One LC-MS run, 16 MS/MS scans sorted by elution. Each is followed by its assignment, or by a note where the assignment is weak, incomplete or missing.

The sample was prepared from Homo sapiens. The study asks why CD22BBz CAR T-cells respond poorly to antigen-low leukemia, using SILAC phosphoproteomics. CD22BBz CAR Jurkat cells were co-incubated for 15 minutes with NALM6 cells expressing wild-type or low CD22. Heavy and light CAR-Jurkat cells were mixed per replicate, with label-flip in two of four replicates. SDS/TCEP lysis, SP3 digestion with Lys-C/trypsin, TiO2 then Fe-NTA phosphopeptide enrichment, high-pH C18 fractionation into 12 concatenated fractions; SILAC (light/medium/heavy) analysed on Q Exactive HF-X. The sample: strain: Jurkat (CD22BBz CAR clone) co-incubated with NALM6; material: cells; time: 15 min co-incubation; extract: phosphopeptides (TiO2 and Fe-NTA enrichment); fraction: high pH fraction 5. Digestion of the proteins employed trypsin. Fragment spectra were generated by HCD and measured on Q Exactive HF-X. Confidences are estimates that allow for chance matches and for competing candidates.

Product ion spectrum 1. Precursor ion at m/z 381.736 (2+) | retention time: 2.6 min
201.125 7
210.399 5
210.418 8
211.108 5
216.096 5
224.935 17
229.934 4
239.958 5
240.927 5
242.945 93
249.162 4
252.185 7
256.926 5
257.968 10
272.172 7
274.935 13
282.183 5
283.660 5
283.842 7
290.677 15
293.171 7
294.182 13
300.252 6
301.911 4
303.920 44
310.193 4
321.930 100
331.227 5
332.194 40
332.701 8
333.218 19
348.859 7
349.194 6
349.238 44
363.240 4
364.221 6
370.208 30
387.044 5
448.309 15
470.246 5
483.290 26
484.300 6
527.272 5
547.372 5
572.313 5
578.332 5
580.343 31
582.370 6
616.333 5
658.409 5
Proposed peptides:
1. NTVVPTK[Label:2H(4)] (medium)
Ion assignments: 252.185: y2, 349.238: y3, 448.309: y4, 547.372: y5, 216.096: b2, 331.227: y3-H2O

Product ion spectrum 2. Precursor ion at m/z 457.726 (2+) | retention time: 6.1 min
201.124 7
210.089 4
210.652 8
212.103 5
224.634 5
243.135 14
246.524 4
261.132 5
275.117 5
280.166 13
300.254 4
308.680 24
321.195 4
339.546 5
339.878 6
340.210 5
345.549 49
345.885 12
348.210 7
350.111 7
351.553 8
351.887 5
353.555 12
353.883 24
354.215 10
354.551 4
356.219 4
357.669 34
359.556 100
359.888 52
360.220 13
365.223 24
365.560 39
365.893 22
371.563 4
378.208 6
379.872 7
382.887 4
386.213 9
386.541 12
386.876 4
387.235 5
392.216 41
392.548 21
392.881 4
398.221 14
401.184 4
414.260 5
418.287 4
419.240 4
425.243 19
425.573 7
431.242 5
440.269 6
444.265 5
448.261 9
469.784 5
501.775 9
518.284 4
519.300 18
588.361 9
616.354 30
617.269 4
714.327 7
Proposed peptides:
1. LSPAT[Phospho]PSR[Label:13C(6)] (high)
Monoisotopic mass: 913.4366 Da
Ion assignments: 365.223: y3, 617.269: y5, 714.327: y6, 357.669: y6++, 401.184: y7++, 201.124: b2, 448.261: y4-H3PO4, 224.634: y4-H3PO4++, 519.300: y5-H3PO4, 616.354: y6-H3PO4, 308.680: y6-H3PO4++, 280.166: b3-H2O, 350.111: int. PAT[Phospho]

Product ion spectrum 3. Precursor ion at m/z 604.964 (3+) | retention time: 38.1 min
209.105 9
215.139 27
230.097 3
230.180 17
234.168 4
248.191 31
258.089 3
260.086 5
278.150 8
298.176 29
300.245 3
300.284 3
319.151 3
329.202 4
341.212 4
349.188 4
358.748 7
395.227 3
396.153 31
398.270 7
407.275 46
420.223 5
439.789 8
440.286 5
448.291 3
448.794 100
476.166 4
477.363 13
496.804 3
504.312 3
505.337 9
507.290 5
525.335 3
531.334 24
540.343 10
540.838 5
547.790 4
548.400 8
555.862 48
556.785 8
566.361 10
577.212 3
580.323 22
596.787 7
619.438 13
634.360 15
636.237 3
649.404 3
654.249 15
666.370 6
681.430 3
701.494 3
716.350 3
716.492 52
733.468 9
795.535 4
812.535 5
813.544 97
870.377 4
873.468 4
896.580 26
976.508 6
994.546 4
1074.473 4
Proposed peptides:
1. HAQDSDPR[Label:13C(6)]S[Phospho]PTLGIAR[Label:13C(6)] (very low)
Ion assignments: 733.468: y7, 580.323: y10++, 209.105: b2, 654.249: b6, 531.334: y10-H3PO4++, 319.151: b3-H2O, 636.237: b6-H2O

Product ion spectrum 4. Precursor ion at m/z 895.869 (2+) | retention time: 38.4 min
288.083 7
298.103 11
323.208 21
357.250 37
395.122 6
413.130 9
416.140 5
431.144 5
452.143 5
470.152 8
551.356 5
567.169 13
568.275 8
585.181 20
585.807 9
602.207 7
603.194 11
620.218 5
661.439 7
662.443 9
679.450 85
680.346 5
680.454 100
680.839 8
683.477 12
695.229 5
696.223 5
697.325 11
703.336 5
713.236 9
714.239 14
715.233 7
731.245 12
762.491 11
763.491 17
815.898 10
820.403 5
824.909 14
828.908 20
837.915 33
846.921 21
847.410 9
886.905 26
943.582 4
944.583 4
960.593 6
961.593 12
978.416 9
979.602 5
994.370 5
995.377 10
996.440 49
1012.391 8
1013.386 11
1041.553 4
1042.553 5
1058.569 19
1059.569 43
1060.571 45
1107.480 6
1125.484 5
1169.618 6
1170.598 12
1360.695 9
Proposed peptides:
1. AGLES[Phospho]GAEPGDGDSDTTK[Label:2H(4)] (low)
Ion assignments: 996.440: y10, 1125.484: y11, 978.416: y10-H2O, 1107.480: y11-H2O, 568.275: b7-H3PO4, 697.325: b8-H3PO4

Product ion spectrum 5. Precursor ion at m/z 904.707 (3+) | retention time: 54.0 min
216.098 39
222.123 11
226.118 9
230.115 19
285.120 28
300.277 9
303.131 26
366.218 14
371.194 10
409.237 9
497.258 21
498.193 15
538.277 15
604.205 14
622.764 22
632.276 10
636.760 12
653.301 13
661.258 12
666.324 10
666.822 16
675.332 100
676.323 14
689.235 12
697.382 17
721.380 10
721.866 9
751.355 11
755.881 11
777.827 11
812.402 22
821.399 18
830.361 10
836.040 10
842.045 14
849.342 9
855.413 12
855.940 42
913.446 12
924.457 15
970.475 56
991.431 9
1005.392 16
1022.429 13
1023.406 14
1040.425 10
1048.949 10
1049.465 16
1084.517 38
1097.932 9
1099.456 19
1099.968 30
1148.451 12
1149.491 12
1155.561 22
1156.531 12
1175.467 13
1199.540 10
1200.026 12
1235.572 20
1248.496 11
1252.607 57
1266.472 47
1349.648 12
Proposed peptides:
1. S[Phospho]GTNHYSTSSC[Carbamidomethyl]TPPANGTDSIMANR[Label:13C(6)] (low)
2. SGTNHYS[Phospho]TSSC[Carbamidomethyl]TPPANGTDSIMANR[Label:13C(6)] (very low)
3. SGTNHYSTSSC[Carbamidomethyl]T[Phospho]PPANGTDSIMANR[Label:13C(6)] (very low)
4. SGT[Phospho]NHYSTSSC[Carbamidomethyl]TPPANGTDSIMANR[Label:13C(6)] (very low)
Same sequence; the site is what is uncertain.
Ion assignments (top candidate): 366.218: y3, 497.258: y4, 697.382: y6, 812.402: y7, 913.446: y8, 970.475: y9, 1084.517: y10, 1155.561: y11, 1252.607: y12, 1349.648: y13, 675.332: y13++, 1266.472: b24++, 1235.572: y12-NH3, 666.324: y13-H2O++, 666.822: y13-NH3++

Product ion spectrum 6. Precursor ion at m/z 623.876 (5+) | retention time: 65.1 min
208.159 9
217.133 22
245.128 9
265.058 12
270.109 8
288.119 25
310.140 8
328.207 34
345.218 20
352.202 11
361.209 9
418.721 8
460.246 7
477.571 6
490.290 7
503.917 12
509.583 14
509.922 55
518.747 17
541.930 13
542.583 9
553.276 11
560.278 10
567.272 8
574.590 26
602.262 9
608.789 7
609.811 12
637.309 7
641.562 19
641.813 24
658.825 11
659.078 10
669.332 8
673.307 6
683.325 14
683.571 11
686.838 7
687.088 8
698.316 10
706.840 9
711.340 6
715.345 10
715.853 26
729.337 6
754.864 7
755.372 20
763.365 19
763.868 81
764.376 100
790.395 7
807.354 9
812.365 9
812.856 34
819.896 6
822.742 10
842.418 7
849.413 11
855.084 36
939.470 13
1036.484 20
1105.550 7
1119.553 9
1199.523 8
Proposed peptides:
1. TGEPS[Phospho]PPHDILHEPPDVVS[Phospho]DDEK[Label:2H(4)]DHGK[Label:2H(4)] (fairly high)
Monoisotopic mass: 3114.3460 Da
Ion assignments: 208.159: y2, 345.218: y3, 460.246: y4, 361.209: y6++, 418.721: y7++, 542.583: y14+++, 288.119: b3, 352.202: y6-H2O++, 1119.553: y10-H3PO4, 1199.523: y10-H2O, 560.278: y10-H3PO4++, 609.811: y11-H3PO4++, 715.853: y13-H3PO4++, 764.376: y14-H3PO4++, 270.109: b3-H2O, 310.140: int. PPD

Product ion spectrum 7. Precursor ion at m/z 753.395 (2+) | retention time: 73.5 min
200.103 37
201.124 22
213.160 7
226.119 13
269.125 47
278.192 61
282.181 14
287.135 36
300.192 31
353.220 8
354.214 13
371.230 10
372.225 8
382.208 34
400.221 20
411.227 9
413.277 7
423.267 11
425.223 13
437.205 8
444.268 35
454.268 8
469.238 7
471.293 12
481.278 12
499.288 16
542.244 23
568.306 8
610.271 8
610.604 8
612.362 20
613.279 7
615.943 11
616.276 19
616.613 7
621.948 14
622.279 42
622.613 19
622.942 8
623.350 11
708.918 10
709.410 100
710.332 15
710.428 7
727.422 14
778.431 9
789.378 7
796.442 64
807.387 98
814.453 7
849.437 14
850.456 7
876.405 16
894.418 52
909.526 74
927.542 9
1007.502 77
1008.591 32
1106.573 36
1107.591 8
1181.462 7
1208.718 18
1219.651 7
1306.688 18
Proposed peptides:
1. AQSLVISPPAPS[Phospho]PR[Label:13C(6)] (high)
Monoisotopic mass: 1504.7746 Da
Ion assignments: 278.192: y2, 542.244: y4, 613.279: y5, 710.332: y6, 807.387: y7, 894.418: y8, 1007.502: y9, 1106.573: y10, 1219.651: y11, 1306.688: y12, 200.103: b2, 287.135: b3, 400.221: b4, 499.288: b5, 444.268: y4-H3PO4, 709.410: y7-H3PO4, 789.378: y7-H2O, 876.405: y8-H2O, 909.526: y9-H3PO4, 1008.591: y10-H3PO4, 1208.718: y12-H3PO4, 269.125: b3-H2O, 382.208: b4-H2O, 481.278: b5-H2O, 372.225: a4, 471.293: a5, 201.124: int. SL, 213.160: int. LV, 282.181: int. SLV-H2O, 300.192: int. SLV, 413.277: int. SLVI

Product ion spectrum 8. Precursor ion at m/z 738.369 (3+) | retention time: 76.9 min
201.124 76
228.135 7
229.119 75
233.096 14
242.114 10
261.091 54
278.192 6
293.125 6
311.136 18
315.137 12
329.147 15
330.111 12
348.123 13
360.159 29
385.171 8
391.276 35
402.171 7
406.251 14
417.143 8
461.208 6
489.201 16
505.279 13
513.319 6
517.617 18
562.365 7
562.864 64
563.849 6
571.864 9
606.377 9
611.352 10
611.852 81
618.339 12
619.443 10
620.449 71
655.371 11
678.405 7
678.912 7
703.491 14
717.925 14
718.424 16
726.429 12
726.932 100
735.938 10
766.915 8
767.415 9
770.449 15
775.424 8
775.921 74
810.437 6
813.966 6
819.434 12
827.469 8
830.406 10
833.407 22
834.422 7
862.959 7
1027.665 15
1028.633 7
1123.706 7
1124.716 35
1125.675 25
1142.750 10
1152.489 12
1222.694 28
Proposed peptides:
1. DIMESSPGSSPPNLT[Phospho]PK[Label:2H(4)]PLR[Label:13C(6)] (high)
Monoisotopic mass: 2212.0844 Da
Ion assignments: 391.276: y3, 620.449: y5, 1222.694: y10, 611.852: y10++, 655.371: y11++, 775.921: y14++, 819.434: y15++, 862.959: y16++, 229.119: b2, 360.159: b3, 489.201: b4, 703.491: y6-H3PO4, 1027.665: y9-H3PO4, 1124.716: y10-H3PO4, 562.864: y10-H3PO4++, 606.377: y11-H3PO4++, 678.405: y13-H3PO4++, 726.932: y14-H3PO4++, 766.915: y14-H2O++, 767.415: y14-NH3++, 770.449: y15-H3PO4++, 810.437: y15-H2O++, 813.966: y16-H3PO4++, 201.124: a2, 461.208: a4, 228.135: int. NL, 233.096: int. ME-CO, 242.114: int. SPG, 261.091: int. ME, 329.147: int. SSPG, 330.111: int. MES-H2O, 348.123: int. MES, 678.912: y13-H3PO4++ iso1

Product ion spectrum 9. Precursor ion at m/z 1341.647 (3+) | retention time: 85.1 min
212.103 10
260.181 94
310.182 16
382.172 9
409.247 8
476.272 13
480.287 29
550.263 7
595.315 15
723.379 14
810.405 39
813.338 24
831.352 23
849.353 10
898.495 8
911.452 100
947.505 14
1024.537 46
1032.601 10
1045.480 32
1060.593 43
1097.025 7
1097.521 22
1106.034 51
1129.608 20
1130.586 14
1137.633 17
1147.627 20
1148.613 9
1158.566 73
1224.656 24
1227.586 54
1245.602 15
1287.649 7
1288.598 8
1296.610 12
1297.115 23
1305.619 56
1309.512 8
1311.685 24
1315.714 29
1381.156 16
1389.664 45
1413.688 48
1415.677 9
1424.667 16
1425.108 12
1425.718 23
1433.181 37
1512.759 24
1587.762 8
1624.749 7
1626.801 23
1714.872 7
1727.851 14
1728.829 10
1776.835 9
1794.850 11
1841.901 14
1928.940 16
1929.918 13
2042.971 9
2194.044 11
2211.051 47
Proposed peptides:
1. R[Label:13C(6)]PS[Phospho]FSSTPVISPAPNSTPANSNTNSNSSLITSQDAVER[Label:13C(6)] (low)
2. R[Label:13C(6)]PSFS[Phospho]STPVISPAPNSTPANSNTNSNSSLITSQDAVER[Label:13C(6)] (very low)
3. R[Label:13C(6)]PSFSST[Phospho]PVISPAPNSTPANSNTNSNSSLITSQDAVER[Label:13C(6)] (very low)
4. R[Label:13C(6)]PSFSS[Phospho]TPVISPAPNSTPANSNTNSNSSLITSQDAVER[Label:13C(6)] (very low)
Same sequence; the site is what is uncertain.
Ion assignments (top candidate): 310.182: y2, 409.247: y3, 480.287: y4, 595.315: y5, 723.379: y6, 810.405: y7, 911.452: y8, 1024.537: y9, 1224.656: y11, 1311.685: y12, 1425.718: y13, 1512.759: y14, 1626.801: y15, 1727.851: y16, 1841.901: y17, 1928.940: y18, 2042.971: y19, 2211.051: y21, 1106.034: y21++, 1305.619: y25++, 1389.664: y27++, 1433.181: y28++, 260.181: b2, 849.353: b7, 1045.480: b9, 1158.566: b10, 1245.602: b11, 1413.688: b13, 2194.044: y21-NH3, 1097.025: y21-H2O++, 1097.521: y21-NH3++, 1296.610: y25-H2O++, 1297.115: y25-NH3++, 1381.156: y27-NH3++, 1424.667: y28-NH3++, 476.272: b4-H3PO4, 831.352: b7-H2O, 947.505: b9-H3PO4, 1060.593: b10-H3PO4, 1147.627: b11-H3PO4, 1227.586: b11-H2O, 1315.714: b13-H3PO4, 1714.872: b17-H3PO4, 1794.850: b17-H2O, 212.103: int. PN

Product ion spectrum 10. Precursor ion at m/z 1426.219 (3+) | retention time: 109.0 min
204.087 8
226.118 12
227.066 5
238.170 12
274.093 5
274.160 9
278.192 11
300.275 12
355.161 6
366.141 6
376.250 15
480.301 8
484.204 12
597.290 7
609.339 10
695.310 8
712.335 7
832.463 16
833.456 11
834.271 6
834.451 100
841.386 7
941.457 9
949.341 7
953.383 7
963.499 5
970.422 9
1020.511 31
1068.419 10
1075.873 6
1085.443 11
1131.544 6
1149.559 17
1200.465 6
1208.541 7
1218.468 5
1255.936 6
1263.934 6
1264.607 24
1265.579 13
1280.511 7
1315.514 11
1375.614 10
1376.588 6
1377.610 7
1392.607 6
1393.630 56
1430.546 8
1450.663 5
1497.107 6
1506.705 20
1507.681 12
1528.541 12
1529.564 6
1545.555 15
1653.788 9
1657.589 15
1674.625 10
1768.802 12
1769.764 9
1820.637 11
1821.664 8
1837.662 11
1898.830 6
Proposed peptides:
1. QR[Label:13C(6)]EYEEEDDDDDEYDS[Phospho]EMEDFIEDEGEPQEEISK[Label:2H(4)] (fairly high)
Monoisotopic mass: 4275.6040 Da
Ion assignments: 238.170: y2, 480.301: y4, 609.339: y5, 834.451: y7, 963.499: y8, 1020.511: y9, 1149.559: y10, 1264.607: y11, 1393.630: y12, 1506.705: y13, 1653.788: y14, 1768.802: y15, 712.335: b5, 841.386: b6, 970.422: b7, 1085.443: b8, 1200.465: b9, 1315.514: b10, 1430.546: b11, 1545.555: b12, 1674.625: b13, 1837.662: b14, 1657.589: b26++, 1131.544: y10-H2O, 1375.614: y12-H2O, 1376.588: y12-NH3, 274.160: b2-NH3, 695.310: b5-NH3, 953.383: b7-NH3, 1068.419: b8-NH3, 1528.541: b12-NH3, 1820.637: b14-NH3, 1075.873: b17-H3PO4++, 226.118: int. PQ, 355.161: int. EPQ, 484.204: int. EPQE, 597.290: int. PQEEI

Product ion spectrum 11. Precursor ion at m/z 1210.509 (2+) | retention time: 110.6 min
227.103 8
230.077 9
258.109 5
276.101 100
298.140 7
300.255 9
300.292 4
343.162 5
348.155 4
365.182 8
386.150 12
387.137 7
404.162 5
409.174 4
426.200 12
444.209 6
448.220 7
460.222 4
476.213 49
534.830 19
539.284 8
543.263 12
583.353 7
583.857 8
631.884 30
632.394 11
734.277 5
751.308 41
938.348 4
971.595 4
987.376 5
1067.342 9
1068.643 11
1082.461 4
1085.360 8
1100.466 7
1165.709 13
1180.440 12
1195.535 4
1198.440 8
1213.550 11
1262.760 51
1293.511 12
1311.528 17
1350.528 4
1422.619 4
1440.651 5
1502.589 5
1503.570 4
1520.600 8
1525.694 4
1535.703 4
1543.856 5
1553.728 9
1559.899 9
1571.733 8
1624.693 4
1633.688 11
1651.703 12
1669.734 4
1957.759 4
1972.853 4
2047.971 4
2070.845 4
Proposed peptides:
1. ESSHNSS[Phospho]FELIGSTIPSYQPC[Carbamidomethyl] (very low)
2. ESSHNS[Phospho]SFELIGSTIPSYQPC[Carbamidomethyl] (very low)
3. ESS[Phospho]HNSSFELIGSTIPSYQPC[Carbamidomethyl] (very low)
4. ES[Phospho]SHNSSFELIGSTIPSYQPC[Carbamidomethyl] (very low)
Same sequence; the site is what is uncertain.
Ion assignments (top candidate): 276.101: y2, 404.162: y3, 751.308: y6, 1085.360: b9, 1198.440: b10, 1311.528: b11, 386.150: y3-H2O, 387.137: y3-NH3, 734.277: y6-NH3, 987.376: b9-H3PO4, 1067.342: b9-H2O, 1100.466: b10-H3PO4, 1180.440: b10-H2O, 1213.550: b11-H3PO4, 1293.511: b11-H2O, 1350.528: b12-H2O, 1571.733: b15-H3PO4, 1651.703: b15-H2O, 348.155: int. PSY, 476.213: int. PSYQ

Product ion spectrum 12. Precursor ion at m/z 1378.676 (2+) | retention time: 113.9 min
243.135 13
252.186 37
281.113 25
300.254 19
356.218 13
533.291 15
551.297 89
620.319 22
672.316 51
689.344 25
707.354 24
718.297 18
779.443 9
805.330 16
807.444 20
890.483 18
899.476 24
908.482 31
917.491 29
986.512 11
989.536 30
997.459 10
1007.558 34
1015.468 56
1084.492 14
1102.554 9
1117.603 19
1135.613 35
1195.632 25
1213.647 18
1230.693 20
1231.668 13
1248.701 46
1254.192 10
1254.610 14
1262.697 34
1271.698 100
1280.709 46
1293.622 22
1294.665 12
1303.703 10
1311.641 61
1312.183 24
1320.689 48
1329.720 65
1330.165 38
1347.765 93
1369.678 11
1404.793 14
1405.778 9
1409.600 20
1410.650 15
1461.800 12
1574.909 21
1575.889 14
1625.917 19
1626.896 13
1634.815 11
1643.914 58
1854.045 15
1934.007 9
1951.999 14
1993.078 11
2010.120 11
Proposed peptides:
1. ELLVSQHTVQLVGGLS[Phospho]PLSS[Phospho]PSDTK[Label:2H(4)] (high)
Monoisotopic mass: 2755.3384 Da
Ion assignments: 252.186: y2, 551.297: y5, 718.297: y6, 805.330: y7, 1015.468: y9, 1409.600: y13, 243.135: b2, 356.218: b3, 807.444: b7, 908.482: b8, 1007.558: b9, 1135.613: b10, 1248.701: b11, 1347.765: b12, 1404.793: b13, 1461.800: b14, 1574.909: b15, 1951.999: b18, 533.291: y5-H2O, 620.319: y6-H3PO4, 707.354: y7-H3PO4, 917.491: y9-H3PO4, 997.459: y9-H2O, 1084.492: y10-H3PO4, 1254.610: y12-H3PO4, 1102.554: y21-H3PO4++, 890.483: b8-H2O, 989.536: b9-H2O, 1117.603: b10-H2O, 1230.693: b11-H2O, 1231.668: b11-NH3, 779.443: b15-NH3++, 1643.914: b16-H3PO4, 1854.045: b18-H3PO4, 1934.007: b18-H2O, 1369.678: parent-H2O++

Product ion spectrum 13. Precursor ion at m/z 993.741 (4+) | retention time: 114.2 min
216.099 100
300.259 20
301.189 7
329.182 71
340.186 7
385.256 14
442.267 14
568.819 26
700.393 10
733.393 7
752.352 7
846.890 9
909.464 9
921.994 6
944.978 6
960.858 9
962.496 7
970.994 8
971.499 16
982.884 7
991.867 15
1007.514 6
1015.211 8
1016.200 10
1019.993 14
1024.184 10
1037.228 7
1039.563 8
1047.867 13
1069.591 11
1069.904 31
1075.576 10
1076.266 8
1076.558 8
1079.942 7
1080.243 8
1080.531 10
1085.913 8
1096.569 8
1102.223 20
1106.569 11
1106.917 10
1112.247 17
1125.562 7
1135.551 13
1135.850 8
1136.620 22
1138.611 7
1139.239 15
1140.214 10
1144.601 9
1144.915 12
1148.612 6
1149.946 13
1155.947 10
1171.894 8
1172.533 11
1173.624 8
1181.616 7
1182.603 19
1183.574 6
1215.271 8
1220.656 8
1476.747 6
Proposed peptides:
1. TNILQYASTRPPTLS[Phospho]PIPHIPRS[Phospho]PYKFPSS[Phospho]PLR (very low)
2. TNILQYASTRPPTLS[Phospho]PIPHIPRSPYKFPS[Phospho]S[Phospho]PLR (very low)
3. TNILQYASTRPPTLS[Phospho]PIPHIPRS[Phospho]PYKFPS[Phospho]SPLR (very low)
4. TNILQYASTRPPTLS[Phospho]PIPHIPRSPY[Phospho]KFPSS[Phospho]PLR (very low)
Same sequence; the site is what is uncertain.
Ion assignments (top candidate): 385.256: y3, 1019.993: y16++, 1080.531: y27+++, 1215.271: y30+++, 216.099: b2, 329.182: b3, 442.267: b4, 733.393: b6, 1148.612: b10, 970.994: y16-H3PO4++, 1007.514: b18-NH3++, 301.189: a3, 971.499: y16-H3PO4++ iso1

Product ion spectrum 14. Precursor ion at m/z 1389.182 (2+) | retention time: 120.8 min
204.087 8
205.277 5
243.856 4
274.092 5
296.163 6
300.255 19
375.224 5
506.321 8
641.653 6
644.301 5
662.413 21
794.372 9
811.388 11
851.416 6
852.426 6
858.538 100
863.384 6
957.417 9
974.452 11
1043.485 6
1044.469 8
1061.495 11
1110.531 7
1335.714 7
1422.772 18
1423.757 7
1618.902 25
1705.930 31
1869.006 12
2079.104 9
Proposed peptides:
1. NSSSGVS[Phospho]PLYSPVSFC[Carbamidomethyl]GIPVGVLQNK[Label:2H(4)] (low)
2. NSSS[Phospho]GVSPLYSPVSFC[Carbamidomethyl]GIPVGVLQNK[Label:2H(4)] (very low)
3. NSS[Phospho]SGVSPLYSPVSFC[Carbamidomethyl]GIPVGVLQNK[Label:2H(4)] (very low)
4. NS[Phospho]SSGVSPLYSPVSFC[Carbamidomethyl]GIPVGVLQNK[Label:2H(4)] (very low)
Same sequence; the site is what is uncertain.
Ion assignments (top candidate): 506.321: y4, 662.413: y6, 858.538: y8, 1335.714: y12, 1422.772: y13, 1618.902: y15, 1705.930: y16, 1869.006: y17, 2079.104: y19, 811.388: b9-H3PO4, 974.452: b10-H3PO4, 1061.495: b11-H3PO4

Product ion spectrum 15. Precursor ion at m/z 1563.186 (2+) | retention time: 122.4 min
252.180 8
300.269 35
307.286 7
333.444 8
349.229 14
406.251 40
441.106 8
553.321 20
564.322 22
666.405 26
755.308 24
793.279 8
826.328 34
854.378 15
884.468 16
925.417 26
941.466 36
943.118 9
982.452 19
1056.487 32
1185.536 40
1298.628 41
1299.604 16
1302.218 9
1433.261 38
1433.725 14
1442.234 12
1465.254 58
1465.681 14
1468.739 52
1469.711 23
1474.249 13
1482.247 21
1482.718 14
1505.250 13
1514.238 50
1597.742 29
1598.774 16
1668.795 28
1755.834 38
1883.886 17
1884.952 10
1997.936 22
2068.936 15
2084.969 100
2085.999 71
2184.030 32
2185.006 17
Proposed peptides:
1. AS[Phospho]SDLC[Carbamidomethyl]DLVSNQSAEGLLEDC[Carbamidomethyl]DLFGPAR[Label:13C(6)] (low)
2. ASS[Phospho]DLC[Carbamidomethyl]DLVSNQSAEGLLEDC[Carbamidomethyl]DLFGPAR[Label:13C(6)] (low)
Same sequence; the site is what is uncertain.
Ion assignments (top candidate): 252.180: y2, 349.229: y3, 406.251: y4, 553.321: y5, 666.405: y6, 941.466: y8, 1056.487: y9, 1185.536: y10, 1298.628: y11, 1468.739: y13, 1597.742: y14, 1668.795: y15, 1755.834: y16, 1883.886: y17, 1997.936: y18, 2084.969: y19, 2184.030: y20, 441.106: b4

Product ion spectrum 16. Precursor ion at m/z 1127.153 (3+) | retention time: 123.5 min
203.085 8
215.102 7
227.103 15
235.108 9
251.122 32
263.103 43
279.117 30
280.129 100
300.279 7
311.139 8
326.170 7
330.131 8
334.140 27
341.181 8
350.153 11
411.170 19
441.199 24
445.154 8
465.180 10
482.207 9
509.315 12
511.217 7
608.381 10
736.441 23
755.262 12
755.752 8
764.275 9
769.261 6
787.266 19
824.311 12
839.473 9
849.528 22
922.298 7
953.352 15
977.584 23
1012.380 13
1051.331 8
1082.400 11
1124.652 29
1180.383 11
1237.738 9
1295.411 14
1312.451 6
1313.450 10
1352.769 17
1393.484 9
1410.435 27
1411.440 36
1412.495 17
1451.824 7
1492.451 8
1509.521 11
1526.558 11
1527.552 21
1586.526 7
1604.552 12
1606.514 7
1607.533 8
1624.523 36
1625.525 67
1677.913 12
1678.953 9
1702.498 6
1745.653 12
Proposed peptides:
1. T[Phospho]SDDGGDS[Phospho]PEHDTDIPEVDLFQLQVNTLR[Label:13C(6)] (low)
2. TS[Phospho]DDGGDS[Phospho]PEHDTDIPEVDLFQLQVNTLR[Label:13C(6)] (very low)
3. TSDDGGDS[Phospho]PEHDT[Phospho]DIPEVDLFQLQVNTLR[Label:13C(6)] (very low)
4. T[Phospho]S[Phospho]DDGGDSPEHDTDIPEVDLFQLQVNTLR[Label:13C(6)] (very low)
Same sequence; the site is what is uncertain.
Ion assignments (top candidate): 509.315: y4, 608.381: y5, 736.441: y6, 849.528: y7, 977.584: y8, 1124.652: y9, 1237.738: y10, 1352.769: y11, 1451.824: y12, 1677.913: y14, 839.473: y14++, 1702.498: b15, 1604.552: b15-H3PO4